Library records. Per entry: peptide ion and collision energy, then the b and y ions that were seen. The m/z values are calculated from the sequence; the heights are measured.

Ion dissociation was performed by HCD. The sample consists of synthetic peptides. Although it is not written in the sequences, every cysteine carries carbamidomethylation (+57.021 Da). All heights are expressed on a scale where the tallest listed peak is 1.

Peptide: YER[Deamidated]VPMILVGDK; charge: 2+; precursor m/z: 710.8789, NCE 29
- mz:293.113 ab:0.240 [b2+]
- mz:319.161 ab:0.050 [y3+]
- mz:418.230 ab:0.050 [y4+]
- mz:436.749 ab:0.090 [y8++]
- mz:450.198 ab:0.220 [b3+]
- mz:486.283 ab:0.010 [y9++]
- mz:531.314 ab:0.050 [y5+]
- mz:549.267 ab:0.050 [b4+]
- mz:644.398 ab:0.030 [y6+]
- mz:775.438 ab:0.020 [y7+]
- mz:872.491 ab:1.000 [y8+]
- mz:971.559 ab:0.260 [y9+]
- mz:1128.645 ab:0.050 [y10+]

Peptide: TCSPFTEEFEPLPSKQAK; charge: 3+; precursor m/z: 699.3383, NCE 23
- mz:147.113 ab:0.020 [y1+]
- mz:262.086 ab:0.280 [b2+]
- mz:329.698 ab:0.020 [y6++]
- mz:349.118 ab:0.120 [b3+]
- mz:434.766 ab:0.070 [y8++]
- mz:572.822 ab:0.010 [y10++]
- mz:637.343 ab:0.020 [y11++]
- mz:658.388 ab:0.080 [y6+]
- mz:701.864 ab:0.020 [y12++]
- mz:752.388 ab:0.060 [y13++]
- mz:825.922 ab:0.050 [y14++]
- mz:868.525 ab:0.120 [y8+]
- mz:874.449 ab:0.580 [y15++]
- mz:917.965 ab:1.000 [y16++]
- mz:952.372 ab:0.030 [b8+]
- mz:997.568 ab:0.020 [y9+]
- mz:997.980 ab:0.020 [y17++]
- mz:1144.636 ab:0.010 [y10+]
- mz:1228.483 ab:0.010 [b10+]

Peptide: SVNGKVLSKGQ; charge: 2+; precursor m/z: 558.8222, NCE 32
- mz:147.076 ab:1.000 [y1+]
- mz:187.108 ab:0.450 [b2+]
- mz:204.098 ab:0.220 [y2+]
- mz:243.637 ab:0.040 [b5++]
- mz:293.171 ab:0.040 [b6++]
- mz:301.151 ab:0.100 [b3+]
- mz:332.193 ab:0.180 [y3+]
- mz:349.713 ab:0.050 [b7++]
- mz:358.172 ab:0.170 [b4+]
- mz:380.240 ab:0.060 [y7++]
- mz:393.229 ab:0.240 [b8++]
- mz:408.751 ab:0.120 [y8++]
- mz:419.225 ab:0.370 [y4+]
- mz:465.772 ab:0.680 [y9++]
- mz:486.267 ab:0.310 [b5+]
- mz:515.306 ab:0.110 [y10++]
- mz:532.309 ab:0.480 [y5+]
- mz:585.336 ab:0.410 [b6+]
- mz:631.377 ab:0.480 [y6+]
- mz:698.420 ab:0.530 [b7+]
- mz:759.472 ab:0.140 [y7+]
- mz:785.452 ab:0.450 [b8+]
- mz:816.494 ab:0.280 [y8+]
- mz:930.537 ab:0.440 [y9+]

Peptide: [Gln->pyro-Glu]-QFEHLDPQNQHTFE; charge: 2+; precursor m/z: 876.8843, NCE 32
- mz:148.060 ab:0.020 [y1+]
- mz:295.129 ab:0.030 [y2+]
- mz:525.209 ab:0.690 [b4+]
- mz:533.235 ab:0.170 [y4+]
- mz:610.770 ab:0.020 [b10++]
- mz:638.293 ab:0.200 [b5+]
- mz:679.300 ab:0.120 [b11++]
- mz:683.313 ab:0.030 [y11++]
- mz:729.823 ab:0.140 [b12++]
- mz:753.320 ab:1.000 [b6+]
- mz:775.337 ab:0.050 [y6+]
- mz:803.358 ab:0.060 [b13++]
- mz:821.368 ab:0.030 [y13++]
- mz:850.373 ab:0.020 [b7+]
- mz:903.396 ab:0.030 [y7+]
- mz:978.432 ab:0.090 [b8+]
- mz:1000.448 ab:0.310 [y8+]
- mz:1092.474 ab:0.070 [b9+]
- mz:1115.475 ab:0.090 [y9+]
- mz:1220.533 ab:0.210 [b10+]
- mz:1228.559 ab:0.030 [y10+]

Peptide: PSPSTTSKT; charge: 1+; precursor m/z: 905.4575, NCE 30
- mz:185.092 ab:0.130 [b2+]
- mz:248.160 ab:0.050 [y2+]
- mz:335.193 ab:0.060 [y3+]
- mz:369.177 ab:0.200 [b4+]
- mz:436.240 ab:0.140 [y4+]
- mz:470.225 ab:0.100 [b5+]
- mz:537.288 ab:0.190 [y5+]
- mz:571.272 ab:0.150 [b6+]
- mz:658.304 ab:0.090 [b7+]
- mz:721.373 ab:1.000 [y7+]
- mz:786.399 ab:0.360 [b8+]
- mz:808.405 ab:0.230 [y8+]

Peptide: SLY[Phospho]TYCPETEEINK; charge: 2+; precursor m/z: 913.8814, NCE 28
- mz:147.113 ab:0.020 [y1+]
- mz:201.123 ab:0.140 [b2+]
- mz:261.156 ab:0.100 [y2+]
- mz:444.153 ab:0.330 [b3+]
- mz:503.282 ab:0.040 [y4+]
- mz:545.201 ab:0.180 [b4+]
- mz:708.264 ab:0.030 [b5+]
- mz:733.373 ab:0.080 [y6+]
- mz:862.415 ab:0.030 [y7+]
- mz:868.295 ab:0.040 [b6+]
- mz:959.468 ab:1.000 [y8+]
- mz:1119.499 ab:0.580 [y9+]
- mz:1282.562 ab:0.250 [y10+]
- mz:1383.610 ab:0.270 [y11+]
- mz:1626.639 ab:0.120 [y12+]